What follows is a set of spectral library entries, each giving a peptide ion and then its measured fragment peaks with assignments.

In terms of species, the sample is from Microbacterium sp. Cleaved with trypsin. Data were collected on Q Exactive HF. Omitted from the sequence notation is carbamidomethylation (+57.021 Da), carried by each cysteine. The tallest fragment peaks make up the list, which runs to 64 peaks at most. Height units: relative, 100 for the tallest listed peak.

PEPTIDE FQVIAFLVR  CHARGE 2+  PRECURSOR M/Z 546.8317
[120.081,100.0] = immonium F | [817.529,60.1] = y7 | [276.135,56.9] = b2 | [165.102,44.4] | [718.464,38.1] = y6 | [605.379,21.4] = y5 | [259.107,14.2] = b2-NH3 | [375.202,13.1] = b3 | [175.119,11.3] = y1 | [534.342,8.5] = y4
[86.097,8.5] = immonium L/I | [242.081,4.3] | [928.563,4.1] = y8-NH3 | [248.141,3.2] = a2 | [332.196,2.7] = internal IAF | [544.343,2.5] | [659.872,2.3] | [84.081,2.0]
Estimated confidence: secure, 99%

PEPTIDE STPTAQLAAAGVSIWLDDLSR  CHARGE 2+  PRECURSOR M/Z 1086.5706
[1261.666,100.0] = y11 isotope | [1474.780,87.7] | [1403.742,82.4] = y13 isotope | [1260.655,66.4] = y11 | [398.204,64.4] = internal PTAQ | [1332.713,64.2] = y12 isotope | [1402.734,52.6] = y13 | [1587.883,50.0] | [1105.571,46.5] = y9 isotope | [1331.700,43.7] = y12
[1473.766,41.2] = y14 | [1104.571,37.4] = y9 | [175.119,31.5] = y1 | [375.235,30.9] = y3 | [1715.918,28.8] | [904.458,27.7] = y7 | [252.133,24.2] = internal PTA-H2O | [490.262,24.0] = y4 | [313.189,21.2] = internal AQL | [1204.634,13.0]
[718.364,12.7] = y6 | [582.321,12.5] = internal PTAQLA | [199.108,11.4] | [511.289,10.0] = internal PTAQL | [1586.853,9.6] = y15 | [440.216,9.4] = b5-H2O | [653.362,8.5] | [681.360,8.1] = b7-H2O | [171.113,8.1] | [724.399,7.3]
[551.245,7.3] | [270.142,7.2] = internal PTA | [422.203,7.1] | [299.172,6.7] = internal AAGV
Estimated confidence: secure, 99%

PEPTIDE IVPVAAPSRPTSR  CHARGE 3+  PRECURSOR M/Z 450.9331
[169.134,100.0] | [185.165,68.2] = a2 | [253.093,56.7] | [136.076,49.6] | [129.102,49.3] | [175.119,44.0] = y1 | [197.129,34.4] | [471.759,32.0] = y9++ | [222.656,27.9] | [569.821,23.0] = y11++
[110.072,19.3] | [213.160,18.9] = b2 | [268.166,15.3] = internal PVA | [225.098,13.5] | [236.067,13.0] | [521.292,12.2] = y10++ | [366.178,11.0] | [783.418,10.6] = y7-NH3 | [112.087,9.7] = immonium R-NH3 | [235.082,8.3]
[253.166,7.3] | [925.484,7.0] = y9-NH3 | [460.252,7.0] = y4 | [422.736,6.6] | [181.097,6.1] | [171.113,5.9] | [223.155,5.9] | [339.202,5.7] = internal PVAA | [166.061,5.4] | [292.130,5.3]
[288.203,5.3] | [400.723,5.1] = y7++ | [392.209,4.8] = y7-NH3++ | [409.231,4.7] | [201.124,4.6] | [136.086,3.8] | [215.139,3.0] | [666.284,3.0] | [765.433,2.9] | [314.193,2.9]
[115.087,2.8] | [102.056,2.8] | [292.166,2.4] | [175.103,2.4] | [158.093,2.4] = y1-NH3 | [436.242,2.1] = y8++ | [481.284,2.1] | [599.326,2.1] = y5-NH3 | [552.240,2.1] | [800.434,2.1] = y7
[270.191,2.0] | [116.071,2.0] | [961.558,2.0] | [180.077,1.9] | [251.151,1.9] | [495.218,1.9] | [854.444,1.8] = y8-NH3 | [301.115,1.8] | [964.521,1.8] | [136.064,1.8]
[616.350,1.8] = y5 | [213.181,1.7] | [229.119,1.7] | [444.304,1.6]
Estimated confidence: secure, 99%

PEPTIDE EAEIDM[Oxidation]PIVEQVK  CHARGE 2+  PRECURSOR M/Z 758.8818
[812.490,100.0] = y7 | [183.076,61.3] = b2-H2O | [330.130,58.0] = b3 | [503.287,34.6] = y4 | [201.088,31.5] = b2 | [312.119,29.5] = b3-H2O | [1010.555,27.5] = y9-CH4SO | [110.071,26.3] | [211.144,24.6] = internal PI | [1074.552,23.7] = y9
[173.092,23.5] = a2 | [302.485,23.1] | [183.149,21.8] = internal PI-CO | [147.114,21.5] = y1 | [129.103,20.4] = y1-H2O | [161.500,19.8]
Estimated confidence: secure, 99%

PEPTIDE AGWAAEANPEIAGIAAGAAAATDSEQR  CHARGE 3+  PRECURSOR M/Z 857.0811
[877.401,100.0] = y8 | [806.364,96.9] = y7 | [1076.498,86.3] = y11 | [1238.580,70.4] = b13 | [948.439,70.1] = y9 | [735.327,64.3] = y6 | [519.252,56.0] = y4 | [1147.534,38.2] = y12 | [634.279,35.2] = y5 | [303.178,34.7] = y2
[315.144,32.8] = b3 | [1218.574,30.9] = y13 | [1019.477,30.2] = y10 | [200.103,29.1] = internal AAG | [386.182,28.3] = b4 | [771.343,25.9] = b8 | [997.442,21.9] = b10 | [621.345,21.2] | [457.224,20.5] = b5 | [754.315,20.1] = b8-NH3
[586.261,19.8] = b6 | [271.141,18.6] = internal AAGA | [657.297,17.5] = b7 | [1110.524,17.2] = b11 | [242.150,16.9] = internal IAG | [620.344,13.7] | [243.146,12.6] | [429.228,12.2] = a5 | [227.102,11.3] = internal PE | [342.178,10.9]
[226.119,10.8] | [340.187,10.0] = internal PEI | [1181.560,9.6] = b12 | [468.250,8.9] | [358.188,8.8] = a4 | [966.500,8.5] | [788.354,8.2] = y7-H2O | [766.414,8.2] | [412.195,8.2] | [1140.644,8.2]
[558.267,8.1] = a6 | [286.152,7.8] = y2-NH3 | [341.151,7.7] | [187.087,7.6] | [859.391,7.5] = y8-H2O | [432.222,7.4] = y3 | [313.188,7.3] = internal AGIA | [930.431,7.1] = y9-H2O | [1139.640,7.1] | [411.224,7.1] = internal PEIA
[541.236,6.9] | [525.268,6.8] | [940.525,6.7] | [938.514,6.6] | [1037.522,6.6] | [1388.680,6.5] = y15 | [581.332,6.4] = internal PEIAGI | [796.393,6.1] | [1058.486,5.9] = y11-H2O | [1351.655,5.6] = b14
[629.298,5.6] | [195.077,3.9] | [837.442,3.8] | [556.254,3.8]
Estimated confidence: secure, 99%

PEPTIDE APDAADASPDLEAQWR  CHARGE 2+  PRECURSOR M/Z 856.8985
[514.300,100.0] | [1014.500,88.4] = y8 | [175.119,82.4] = y1 | [1287.590,58.1] = y11 | [284.125,38.6] = b3 | [355.161,33.2] = b4 | [1172.563,31.6] = y10 | [1101.535,31.6] = y9 | [141.102,27.5] = a2 | [802.427,25.7] = y6
[214.083,19.1]
Estimated confidence: secure, 99%